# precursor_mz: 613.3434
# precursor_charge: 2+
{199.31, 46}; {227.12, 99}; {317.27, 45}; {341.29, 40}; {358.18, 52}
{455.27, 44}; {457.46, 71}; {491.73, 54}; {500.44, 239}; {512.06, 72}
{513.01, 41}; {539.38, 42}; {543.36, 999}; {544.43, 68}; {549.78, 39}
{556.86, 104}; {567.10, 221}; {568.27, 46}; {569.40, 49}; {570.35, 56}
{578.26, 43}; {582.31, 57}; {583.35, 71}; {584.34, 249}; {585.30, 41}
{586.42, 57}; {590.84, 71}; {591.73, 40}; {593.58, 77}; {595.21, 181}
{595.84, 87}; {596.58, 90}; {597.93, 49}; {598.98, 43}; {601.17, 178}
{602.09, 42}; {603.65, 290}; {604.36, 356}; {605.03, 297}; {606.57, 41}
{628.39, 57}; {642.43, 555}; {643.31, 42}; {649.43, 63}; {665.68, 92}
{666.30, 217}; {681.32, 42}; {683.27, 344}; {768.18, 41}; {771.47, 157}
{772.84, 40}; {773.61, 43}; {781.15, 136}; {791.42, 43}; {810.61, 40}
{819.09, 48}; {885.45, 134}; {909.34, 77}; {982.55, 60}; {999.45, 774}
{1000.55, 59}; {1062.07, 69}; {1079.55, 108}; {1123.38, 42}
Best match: IINNEVPEGIK (almost certain)
Formula: C54H92N14O18
Share of listed intensity explained: 63%
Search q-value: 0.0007
Neutral mass: 1224.672 Da
Stretches of unproven order: P7-E8, G9-I10
Fragment annotation: b2 227.12 | y3 317.27 | b3 341.29 | b4 455.27 | y9^2+ 500.44 | y5 543.36 | y5 M+1 544.43 | y10^2+ 556.86 | b5-17 567.10 | b5-17 M+1 568.27 | b5 584.34 | b5 M+1 585.30 | prec-18^2+ 604.36 | y6 642.43 | y6 M+1 643.31 | b6-17 666.30 | b6 683.27 | y7 771.47 | y8 885.45 | b8 909.34 | y9-17 982.55 | y9 999.45 | y9 M+1 1000.55 | b10 1079.55

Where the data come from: The study's record names Bathymodiolus thermophilus and Bathymodiolus azoricus. Experimental condition: material: gill tissue. Enzymatic digestion was performed using trypsin. Fragment m/z values are accurate only to about 0.5.